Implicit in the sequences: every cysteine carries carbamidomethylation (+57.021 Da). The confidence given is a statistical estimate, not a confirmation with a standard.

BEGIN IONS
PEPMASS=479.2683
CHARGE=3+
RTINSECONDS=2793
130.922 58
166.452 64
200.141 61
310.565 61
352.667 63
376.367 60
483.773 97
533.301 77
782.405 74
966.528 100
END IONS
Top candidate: VGDVVAIEHDLLR (90%)
Share of listed intensity explained: 49% | Protein match: Dystrophin-1 (dys-1, Q9TW65) | Location: 946-958 | Observed mass: 1434.783 Da | Residues the ladder does not order: V1-V4, A6-I7, E8-R13
Labelled peaks:
| m/z | ion |
|---|---|
| 966.528 | y8 |
| 483.773 | y8(2+) |
| 533.301 | y9(2+) |
| 782.405 | y6 |

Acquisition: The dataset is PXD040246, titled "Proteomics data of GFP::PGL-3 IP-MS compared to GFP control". The analysed material came from Caenorhabditis elegans. The sample: material: embryos; treatment: heat stress (26 °C); extract: GFP-Trap immunoprecipitation. Digestion of the proteins employed trypsin. Which instrument and fragmentation? Orbitrap Exploris 480 and HCD.